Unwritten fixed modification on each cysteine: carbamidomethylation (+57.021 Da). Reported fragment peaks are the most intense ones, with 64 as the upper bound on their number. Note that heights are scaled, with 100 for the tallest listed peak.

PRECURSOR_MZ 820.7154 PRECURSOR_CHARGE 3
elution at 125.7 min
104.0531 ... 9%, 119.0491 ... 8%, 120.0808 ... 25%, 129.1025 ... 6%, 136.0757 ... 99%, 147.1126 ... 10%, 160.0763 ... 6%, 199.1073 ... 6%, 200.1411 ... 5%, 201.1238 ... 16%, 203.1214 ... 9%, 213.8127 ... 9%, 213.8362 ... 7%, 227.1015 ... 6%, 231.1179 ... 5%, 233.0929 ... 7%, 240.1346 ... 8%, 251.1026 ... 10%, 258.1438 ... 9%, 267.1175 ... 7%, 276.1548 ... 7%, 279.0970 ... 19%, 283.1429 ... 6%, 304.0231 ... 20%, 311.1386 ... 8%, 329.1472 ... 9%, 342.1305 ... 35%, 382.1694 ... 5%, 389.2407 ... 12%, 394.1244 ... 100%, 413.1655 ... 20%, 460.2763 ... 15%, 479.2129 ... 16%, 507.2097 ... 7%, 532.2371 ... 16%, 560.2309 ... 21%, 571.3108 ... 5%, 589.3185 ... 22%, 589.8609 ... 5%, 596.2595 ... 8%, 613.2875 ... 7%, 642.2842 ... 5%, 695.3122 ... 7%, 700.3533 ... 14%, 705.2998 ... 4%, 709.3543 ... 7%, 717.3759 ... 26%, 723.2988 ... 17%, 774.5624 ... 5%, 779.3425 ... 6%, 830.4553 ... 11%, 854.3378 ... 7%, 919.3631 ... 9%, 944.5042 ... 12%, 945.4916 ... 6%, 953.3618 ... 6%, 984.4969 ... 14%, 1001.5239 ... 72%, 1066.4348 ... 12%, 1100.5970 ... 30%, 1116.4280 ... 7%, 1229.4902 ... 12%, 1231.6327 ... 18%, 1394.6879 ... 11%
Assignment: YDDIPEN(deam)AFYMVGNIQEALEK [very likely]
Chemical formula: C110H162N24O38S | Theoretical neutral mass: 2459.1203 Da | Error: +1.7 ppm | Matched intensity: 79% | Bond coverage: 16 of 20 | Species: Helicobacter cinaedi | Residues whose order the peaks leave open: Y1-D2, P5-A8
What each peak is: 147.1126 [y1 +K] | 276.1548 [y2 +E] | 389.2407 [y3 +L] | 460.2763 [y4 +A] | 589.3185 [y5 +E] | 717.3759 [y6 +Q] | 830.4553 [y7 +I] | 944.5042 [y8 +N] | 1001.5239 [y9 +G] | 1100.5970 [y10 +V] | 1231.6327 [y11 +M] | 1394.6879 [y12 +Y] | 279.0970 [b2 +YD] | 394.1244 [b3 +D] | 507.2097 [b4 +I] | 919.3631 [b8] | 1066.4348 [b9 +F] | 1229.4902 [b10 +Y] | 129.1025 [y1-H2O] | 258.1438 [y2-H2O] | 571.3108 [y5-H2O] | 700.3533 [y6-NH3] | 984.4969 [y9-NH3] | 251.1026 [a2] | 479.2129 [a4] | 199.1073 [int(PE-CO)] | 203.1214 [int(MV-CO)] | 227.1015 [int(PE)] | 231.1179 [int(MV)] | 283.1429 [int(FY-CO)] | 311.1386 [int(FY)] | 329.1472 [int(QEA)] | 342.1305 [int(PEN(deam))] | 413.1655 [int(PEN(deam)A)] | 560.2309 [int(PEN(deam)AF)] | 723.2988 [int(PEN(deam)AFY)] | 104.0531 [imm. M] | 120.0808 [imm. F] | 136.0757 [imm. Y]

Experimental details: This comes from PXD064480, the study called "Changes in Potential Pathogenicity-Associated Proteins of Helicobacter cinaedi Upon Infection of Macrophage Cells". This one is from Helicobacter cinaedi CCUG 18818 = ATCC BAA-847. Proteome of Helicobacter cinaedi strain BAA-847 was profiled under standard culture conditions and after 24 h infection of M1-type macrophages derived from donor blood, to find proteins linked to pathogenicity and foam cell formation. Sample details: strain: ATCC BAA-847. Protein cleavage by trypsin. MS used: Q Exactive HF.